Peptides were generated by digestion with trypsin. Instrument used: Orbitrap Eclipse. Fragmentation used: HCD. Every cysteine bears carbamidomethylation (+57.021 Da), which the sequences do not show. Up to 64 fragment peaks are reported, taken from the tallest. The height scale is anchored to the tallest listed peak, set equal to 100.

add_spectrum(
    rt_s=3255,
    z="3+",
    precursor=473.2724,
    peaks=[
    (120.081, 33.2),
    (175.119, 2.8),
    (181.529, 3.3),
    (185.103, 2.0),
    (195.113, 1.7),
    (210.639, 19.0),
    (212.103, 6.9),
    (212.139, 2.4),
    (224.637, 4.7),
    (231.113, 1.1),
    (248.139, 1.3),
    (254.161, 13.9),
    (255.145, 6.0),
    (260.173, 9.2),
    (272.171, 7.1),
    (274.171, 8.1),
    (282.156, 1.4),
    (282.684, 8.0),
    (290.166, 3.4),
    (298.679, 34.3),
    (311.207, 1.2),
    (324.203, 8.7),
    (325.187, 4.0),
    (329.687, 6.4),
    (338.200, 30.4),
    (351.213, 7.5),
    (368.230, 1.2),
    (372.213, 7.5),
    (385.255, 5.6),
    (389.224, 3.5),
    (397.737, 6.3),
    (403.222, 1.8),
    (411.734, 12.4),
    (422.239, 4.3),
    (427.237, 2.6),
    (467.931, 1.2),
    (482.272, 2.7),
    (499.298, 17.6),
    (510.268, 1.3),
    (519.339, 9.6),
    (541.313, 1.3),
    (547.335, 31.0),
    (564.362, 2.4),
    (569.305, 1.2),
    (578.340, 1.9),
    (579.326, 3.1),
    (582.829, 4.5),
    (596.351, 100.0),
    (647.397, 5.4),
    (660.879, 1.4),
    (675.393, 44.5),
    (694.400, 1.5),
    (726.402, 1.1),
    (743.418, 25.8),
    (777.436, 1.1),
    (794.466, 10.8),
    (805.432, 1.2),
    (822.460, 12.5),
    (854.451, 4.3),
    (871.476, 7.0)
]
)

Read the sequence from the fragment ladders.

The precursor at m/z 473.2724 with charge 3+ has a neutral mass of 1416.795 Da.

Start at 19.018 (water plus a proton) and follow the y series from the C-terminus:
y1 175.119: +156.101 = R
y2 272.171: +97.052 = P
y3 385.255: +113.084 = L/I
y4 499.298: +114.043 = N
y5 596.351: +97.053 = P
y6 743.418: +147.067 = F
y7 871.476: +128.058 = Q
From the final y ion to the whole peptide (MH+): 546.33 = a gap of unknown composition

b series (read from the N-terminus; start 1.007, a proton):
b2 254.161: +253.154 = a gap, perhaps P + R
b3 351.213: +97.052 = P
b5 547.335: +196.122 = a gap, perhaps P + V
b6 675.393: +128.058 = Q
b7 822.460: +147.067 = F

These steps get as far as (253.154 Da)P(196.122 Da)QFPNLPR, leaving the gaps open. L is written for L/I.

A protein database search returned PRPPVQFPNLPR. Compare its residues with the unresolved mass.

Gap 253.154 -> PR (253.154)
Gap 196.122 -> PV (196.121)
The peptide's calculated mass is 1416.799 Da.

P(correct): 0.99
Interpreted peaks:
120.081 imm F
175.119 y1
195.113 int(PP)
212.103 int(PN)
224.637 b4 2+
254.161 b2
255.145 y2-NH3
272.171 y2
274.171 b5 2+
290.166 y5-NH3 2+
298.679 y5 2+
325.187 int(PVQ)
329.687 b6-NH3 2+
338.200 b6 2+
351.213 b3
368.230 y3-NH3
372.213 y6 2+
385.255 y3
403.222 b7-NH3 2+
411.734 b7 2+
422.239 int(PPVQ)
482.272 y4-NH3
499.298 y4
519.339 a5
547.335 b5
569.305 int(PPVQF)
579.326 y5-NH3
582.829 y10 2+
596.351 y5
647.397 a6
660.879 y11 2+
675.393 b6
743.418 y6
794.466 a7
805.432 b7-NH3
822.460 b7
854.451 y7-NH3
871.476 y7